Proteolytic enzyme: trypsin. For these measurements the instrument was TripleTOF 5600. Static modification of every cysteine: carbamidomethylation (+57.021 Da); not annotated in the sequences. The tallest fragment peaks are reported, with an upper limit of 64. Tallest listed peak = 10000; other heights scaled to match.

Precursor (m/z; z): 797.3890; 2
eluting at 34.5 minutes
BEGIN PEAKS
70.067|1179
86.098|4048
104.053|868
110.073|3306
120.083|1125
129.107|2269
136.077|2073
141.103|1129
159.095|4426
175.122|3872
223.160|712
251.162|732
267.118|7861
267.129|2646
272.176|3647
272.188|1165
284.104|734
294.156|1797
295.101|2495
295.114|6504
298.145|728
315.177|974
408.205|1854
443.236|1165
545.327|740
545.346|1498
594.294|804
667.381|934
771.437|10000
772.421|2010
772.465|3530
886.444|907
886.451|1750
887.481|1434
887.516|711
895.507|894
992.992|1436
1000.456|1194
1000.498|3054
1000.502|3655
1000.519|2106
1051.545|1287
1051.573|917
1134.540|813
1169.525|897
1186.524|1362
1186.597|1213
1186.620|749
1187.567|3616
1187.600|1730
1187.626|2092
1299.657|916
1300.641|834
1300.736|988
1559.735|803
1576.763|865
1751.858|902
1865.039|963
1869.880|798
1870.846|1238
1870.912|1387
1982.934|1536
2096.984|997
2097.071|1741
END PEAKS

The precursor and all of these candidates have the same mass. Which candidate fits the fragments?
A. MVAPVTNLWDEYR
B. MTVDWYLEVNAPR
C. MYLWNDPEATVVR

C

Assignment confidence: very strong, 99%
Peak annotations: {"y1": 175.122, "y5": 545.346, "y7": 771.437, "y8": 886.451, "y9": 1000.502, "y10": 1186.597, "y11": 1299.657, "b2": 295.114, "b3": 408.205, "a2": 267.118, "immonium P": 70.067, "immonium L/I": 86.098, "immonium M": 104.053, "immonium Y": 136.077, "immonium W": 159.095, "y10 isotope": 1187.600}